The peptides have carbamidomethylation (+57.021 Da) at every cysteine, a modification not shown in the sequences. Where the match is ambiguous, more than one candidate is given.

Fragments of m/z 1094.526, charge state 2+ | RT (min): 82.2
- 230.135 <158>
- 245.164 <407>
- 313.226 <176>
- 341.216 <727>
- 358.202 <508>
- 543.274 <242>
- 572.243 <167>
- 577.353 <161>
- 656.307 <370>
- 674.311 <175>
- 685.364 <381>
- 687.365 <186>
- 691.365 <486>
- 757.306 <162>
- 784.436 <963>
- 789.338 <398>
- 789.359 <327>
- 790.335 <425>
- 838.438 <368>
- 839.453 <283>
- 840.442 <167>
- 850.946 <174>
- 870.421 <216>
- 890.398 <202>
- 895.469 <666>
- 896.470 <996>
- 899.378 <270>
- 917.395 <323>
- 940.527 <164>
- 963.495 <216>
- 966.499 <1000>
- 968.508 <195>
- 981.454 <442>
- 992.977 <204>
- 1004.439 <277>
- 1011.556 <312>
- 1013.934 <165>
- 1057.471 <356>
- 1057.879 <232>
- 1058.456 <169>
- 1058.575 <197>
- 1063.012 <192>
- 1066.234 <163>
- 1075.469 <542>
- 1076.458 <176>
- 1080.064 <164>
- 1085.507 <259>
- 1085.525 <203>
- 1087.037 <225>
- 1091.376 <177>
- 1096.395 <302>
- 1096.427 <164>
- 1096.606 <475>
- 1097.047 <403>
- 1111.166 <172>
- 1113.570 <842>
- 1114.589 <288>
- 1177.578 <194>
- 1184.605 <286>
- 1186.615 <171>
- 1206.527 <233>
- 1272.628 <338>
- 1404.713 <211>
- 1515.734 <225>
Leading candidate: NLIDSMDQSAFAGFSFVNPK [high]
PTMs: none
Theoretical neutral mass: 2187.0307 Da
Cleavages seen: 12 of 19
Species: Homo sapiens
Observed mass: 2187.037 Da
Marked peaks:
313.226 → a3
341.216 → b3
358.202 → y3
543.274 → b5
656.307 → b6-18
674.311 → b6
691.365 → y6
789.338 → b7
838.438 → y7
895.469 → y8
899.378 → b8-18
917.395 → b8
966.499 → y9
1004.439 → b9
1057.471 → b10-18
1058.456 → b10-17
1075.469 → b10
1085.525 → p-18^2
1113.570 → y10
1184.605 → y11

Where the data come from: Sample source (organism): Homo sapiens. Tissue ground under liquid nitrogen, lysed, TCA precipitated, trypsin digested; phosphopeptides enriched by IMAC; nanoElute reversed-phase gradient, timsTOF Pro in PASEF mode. Experimental condition: material: esophagogastric junction tissue. The sample was digested using trypsin.